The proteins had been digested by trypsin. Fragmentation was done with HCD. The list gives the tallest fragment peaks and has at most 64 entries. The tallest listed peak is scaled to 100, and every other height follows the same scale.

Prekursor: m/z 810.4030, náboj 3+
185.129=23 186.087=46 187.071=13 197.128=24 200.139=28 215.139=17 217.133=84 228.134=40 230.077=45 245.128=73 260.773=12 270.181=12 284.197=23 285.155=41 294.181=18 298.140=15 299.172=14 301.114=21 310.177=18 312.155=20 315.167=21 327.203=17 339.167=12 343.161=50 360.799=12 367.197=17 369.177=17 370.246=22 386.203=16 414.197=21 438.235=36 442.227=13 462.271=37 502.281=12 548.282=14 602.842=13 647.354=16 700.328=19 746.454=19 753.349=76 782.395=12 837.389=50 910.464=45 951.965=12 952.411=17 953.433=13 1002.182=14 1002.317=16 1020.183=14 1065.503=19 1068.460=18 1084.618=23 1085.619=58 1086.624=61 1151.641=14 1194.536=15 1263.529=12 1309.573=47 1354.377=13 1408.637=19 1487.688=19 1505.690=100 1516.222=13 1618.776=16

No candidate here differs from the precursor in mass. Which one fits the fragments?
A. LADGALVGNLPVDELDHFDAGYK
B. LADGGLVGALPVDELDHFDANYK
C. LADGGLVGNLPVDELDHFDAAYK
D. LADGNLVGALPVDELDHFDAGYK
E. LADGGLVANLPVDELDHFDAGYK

Option E: LADGGLVANLPVDELDHFDAGYK. b and y ions matched to peaks: 14 for A, 5 for B, 4 for C, 14 for D and 16 for E.

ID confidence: firm, 99%
Marked peaks: 310.18 y2+, 367.20 y3+, 438.24 y4+, 700.33 y6+, 837.39 y7+, 952.41 y8+, 1065.50 y9+, 1194.54 y10+, 1309.57 y11+, 1408.64 y12+, 1505.69 y13+, 753.35 y13++, 1618.78 y14+, 951.97 y17++, 185.13 b2+, 414.20 b5+, 1487.69 y13-H2O+, 339.17 b4-H2O+, 386.20 a5+, 228.13 internal GGL, 230.08 internal DGG, 270.18 internal GLV, 284.20 internal LVA, 285.16 internal VAN, 299.17 internal ANL, 301.11 internal ADGG, 312.16 internal PVD, 327.20 internal GGLV, 343.16 internal DGGL